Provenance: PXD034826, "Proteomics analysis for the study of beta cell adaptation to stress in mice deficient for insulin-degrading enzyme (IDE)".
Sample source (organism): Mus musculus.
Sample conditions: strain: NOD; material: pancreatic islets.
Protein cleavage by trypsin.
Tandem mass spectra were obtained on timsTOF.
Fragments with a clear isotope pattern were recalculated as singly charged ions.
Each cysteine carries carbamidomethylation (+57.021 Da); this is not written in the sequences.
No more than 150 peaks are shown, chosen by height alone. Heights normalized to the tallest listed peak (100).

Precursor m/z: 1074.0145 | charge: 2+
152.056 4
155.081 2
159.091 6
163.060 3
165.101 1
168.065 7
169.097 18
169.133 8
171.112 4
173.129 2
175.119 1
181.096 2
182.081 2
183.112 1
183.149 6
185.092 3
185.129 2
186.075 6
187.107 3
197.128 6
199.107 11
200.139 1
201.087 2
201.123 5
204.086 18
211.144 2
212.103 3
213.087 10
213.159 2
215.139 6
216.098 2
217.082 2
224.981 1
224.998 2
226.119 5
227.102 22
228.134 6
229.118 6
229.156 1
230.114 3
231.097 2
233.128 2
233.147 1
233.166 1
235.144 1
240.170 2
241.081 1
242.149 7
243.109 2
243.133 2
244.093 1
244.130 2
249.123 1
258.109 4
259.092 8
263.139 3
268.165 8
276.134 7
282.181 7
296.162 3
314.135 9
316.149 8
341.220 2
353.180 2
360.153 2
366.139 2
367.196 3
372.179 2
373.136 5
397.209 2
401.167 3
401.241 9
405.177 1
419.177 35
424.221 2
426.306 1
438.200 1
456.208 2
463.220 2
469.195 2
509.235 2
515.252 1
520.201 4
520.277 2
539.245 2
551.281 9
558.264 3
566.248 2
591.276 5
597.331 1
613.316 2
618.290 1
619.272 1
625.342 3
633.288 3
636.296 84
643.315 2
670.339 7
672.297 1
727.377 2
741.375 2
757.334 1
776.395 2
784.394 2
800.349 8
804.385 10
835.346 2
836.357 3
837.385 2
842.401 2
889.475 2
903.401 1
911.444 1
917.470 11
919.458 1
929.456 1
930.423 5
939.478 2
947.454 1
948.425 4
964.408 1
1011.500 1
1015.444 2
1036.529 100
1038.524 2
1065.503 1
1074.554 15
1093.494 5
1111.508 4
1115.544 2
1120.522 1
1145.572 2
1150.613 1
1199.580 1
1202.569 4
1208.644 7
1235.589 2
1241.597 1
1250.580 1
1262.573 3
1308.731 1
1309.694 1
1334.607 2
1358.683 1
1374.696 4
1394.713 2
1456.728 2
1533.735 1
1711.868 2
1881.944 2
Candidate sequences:
#1 SDLFQEDLYPPTAGPDPALT (near certain, 99%)
Modified residues: none; Elemental formula: C97H143N21O34; Precursor error: +1.8 ppm; Intensity explained: 28%; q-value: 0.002; Organism: Mus musculus; Neutral mass: 2146.014 Da; Termini: one end was not made by the enzyme; Stretches of unproven order: S1-L3, E6-D7, P11-T12, P15-D16, P17-A18, L19-T20
Peaks accounted for: 1036.529 (y11); 401.241 (y4); 316.149 (b3); 670.339 (y7); 282.181 (internal-PAL); 215.139 (y2-H2O); 373.136 (internal-QED); 591.276 (b5); 930.423 (b8-H2O); 1093.494 (b9-H2O); 226.119 (internal-AGP); 1111.508 (b9); 520.201 (internal-FQED); 948.425 (b8); 212.103 (internal-TAG-H2O); 230.114 (internal-TAG); 296.162 (internal-PPT); 367.196 (internal-PPTA); 835.346 (b7); 741.375 (y8); 424.221 (internal-PPTAG); 939.478 (y10); 397.209 (internal-DPAL); 539.245 (internal-PTAGPD); 463.220 (b4); 613.316 (y6); 405.177 (internal-FQE); 1065.503 (parent-NH3^2); 233.147 (y2); 1199.580 (y12)